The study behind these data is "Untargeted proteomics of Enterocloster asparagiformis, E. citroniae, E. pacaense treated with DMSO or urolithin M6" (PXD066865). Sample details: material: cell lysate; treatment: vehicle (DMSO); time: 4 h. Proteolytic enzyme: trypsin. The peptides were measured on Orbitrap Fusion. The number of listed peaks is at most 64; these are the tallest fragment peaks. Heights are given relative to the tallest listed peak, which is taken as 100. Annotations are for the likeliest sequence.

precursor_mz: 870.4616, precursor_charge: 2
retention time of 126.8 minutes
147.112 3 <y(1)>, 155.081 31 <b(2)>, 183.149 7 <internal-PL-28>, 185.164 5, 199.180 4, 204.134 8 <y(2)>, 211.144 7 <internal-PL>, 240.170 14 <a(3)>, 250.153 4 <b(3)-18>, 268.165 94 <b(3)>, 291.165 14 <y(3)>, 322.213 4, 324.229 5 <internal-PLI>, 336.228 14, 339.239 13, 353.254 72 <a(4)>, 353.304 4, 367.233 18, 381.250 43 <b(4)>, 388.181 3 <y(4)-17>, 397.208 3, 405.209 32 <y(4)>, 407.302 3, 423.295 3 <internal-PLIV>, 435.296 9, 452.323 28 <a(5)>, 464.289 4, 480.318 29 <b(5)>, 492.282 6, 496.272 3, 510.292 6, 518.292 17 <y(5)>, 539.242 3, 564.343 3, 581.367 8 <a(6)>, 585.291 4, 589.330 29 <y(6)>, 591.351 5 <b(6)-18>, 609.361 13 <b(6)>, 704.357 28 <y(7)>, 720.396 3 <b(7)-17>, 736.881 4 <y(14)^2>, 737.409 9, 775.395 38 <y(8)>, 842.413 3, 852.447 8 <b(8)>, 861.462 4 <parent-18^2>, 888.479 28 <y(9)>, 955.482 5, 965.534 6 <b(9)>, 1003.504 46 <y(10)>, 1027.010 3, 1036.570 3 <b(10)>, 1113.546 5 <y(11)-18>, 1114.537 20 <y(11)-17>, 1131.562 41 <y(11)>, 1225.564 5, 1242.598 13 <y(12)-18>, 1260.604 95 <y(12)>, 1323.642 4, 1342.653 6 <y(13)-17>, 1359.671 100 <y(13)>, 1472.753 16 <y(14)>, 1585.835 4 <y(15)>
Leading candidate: GPLIVEQDLADALNSGK (confidence 99%)
Elemental formula: C75H126N20O27 | Monoisotopic mass: 1738.9101 Da | Precursor error: -0.9 ppm | Intensity explained: 87% | Bond coverage: 15 of 16 | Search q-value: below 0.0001 | Observed mass: 1738.909 Da | Stretches of unproven order: G1-P2